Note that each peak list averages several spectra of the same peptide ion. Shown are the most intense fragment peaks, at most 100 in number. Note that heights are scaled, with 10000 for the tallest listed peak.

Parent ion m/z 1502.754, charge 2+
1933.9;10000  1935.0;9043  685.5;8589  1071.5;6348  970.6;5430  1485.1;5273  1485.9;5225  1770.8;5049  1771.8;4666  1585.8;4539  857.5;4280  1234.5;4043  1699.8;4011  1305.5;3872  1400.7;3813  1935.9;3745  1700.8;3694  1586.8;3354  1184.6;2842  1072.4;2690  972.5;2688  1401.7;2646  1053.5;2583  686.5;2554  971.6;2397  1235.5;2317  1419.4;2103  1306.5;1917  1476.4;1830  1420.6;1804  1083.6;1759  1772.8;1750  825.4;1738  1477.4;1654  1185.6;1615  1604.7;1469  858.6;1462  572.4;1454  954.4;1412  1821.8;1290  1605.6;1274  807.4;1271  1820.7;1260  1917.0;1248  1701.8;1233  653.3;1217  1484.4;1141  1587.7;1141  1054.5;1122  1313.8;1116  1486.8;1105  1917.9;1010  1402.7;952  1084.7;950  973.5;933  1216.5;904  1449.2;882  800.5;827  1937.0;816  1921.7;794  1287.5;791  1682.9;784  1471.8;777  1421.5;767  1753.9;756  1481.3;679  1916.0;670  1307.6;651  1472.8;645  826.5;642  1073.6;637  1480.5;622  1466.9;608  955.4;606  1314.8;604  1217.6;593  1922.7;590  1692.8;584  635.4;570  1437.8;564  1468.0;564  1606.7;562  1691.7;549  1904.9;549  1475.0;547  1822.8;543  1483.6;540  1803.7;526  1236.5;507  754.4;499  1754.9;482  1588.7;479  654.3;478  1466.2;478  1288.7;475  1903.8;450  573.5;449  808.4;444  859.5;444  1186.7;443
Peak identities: {"572.4": "y6", "685.5": "y7", "800.5": "y8", "857.5": "y9", "970.6": "y10", "1083.6": "y11", "1184.6": "y12", "1313.8": "y13", "1400.7": "y14", "1585.8": "y16", "1699.8": "y17", "1770.8": "y18", "1933.9": "y19", "653.3": "b6", "754.4": "b7", "825.4": "b8", "972.5": "b9", "1071.5": "b10", "1234.5": "b11", "1305.5": "b12", "1604.7": "b15", "1691.7": "b16", "1820.7": "b17", "1921.7": "b18", "1682.9": "y17-NH3", "1753.9": "y18-NH3", "1916.0": "y19-H2O", "1917.0": "y19-NH3", "807.4": "b8-H2O", "954.4": "b9-H2O", "1053.5": "b10-H2O", "1216.5": "b11-H2O", "1287.5": "b12-H2O", "1803.7": "b17-NH3", "1903.8": "b18-H2O", "573.5": "y6 isotope", "654.3": "b6 isotope", "686.5": "y7 isotope", "808.4": "b8-H2O isotope", "826.5": "b8 isotope", "858.6": "y9 isotope", "955.4": "b9-H2O isotope", "971.6": "y10 isotope", "973.5": "b9 isotope", "1054.5": "b10-H2O isotope", "1072.4": "b10 isotope", "1084.7": "y11 isotope", "1185.6": "y12 isotope", "1217.6": "b11-H2O isotope", "1235.5": "b11 isotope", "1288.7": "b12-H2O isotope", "1306.5": "b12 isotope", "1314.8": "y13 isotope", "1401.7": "y14 isotope", "1586.8": "y16 isotope", "1605.6": "b15 isotope", "1692.8": "b16 isotope", "1700.8": "y17 isotope", "1754.9": "y18-NH3 isotope", "1771.8": "y18 isotope", "1821.8": "b17 isotope", "1917.9": "y19-NH3 isotope", "1922.7": "b18 isotope", "1935.0": "y19 isotope"}
Top hit: GHTEIDTAFVYANGQSETILGDLGLGLGR
ID confidence: 99%
Elemental formula: C131H206N36O45; Monoisotopic mass: 3003.4938 Da; Matched intensity: 77%; Order not fixed by the main ion series: G1-D6, G14-Q15, G24-R29

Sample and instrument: The sample comes from Rattus norvegicus. Ions fragmented via CID. Fragment tolerance: 0.5 m/z.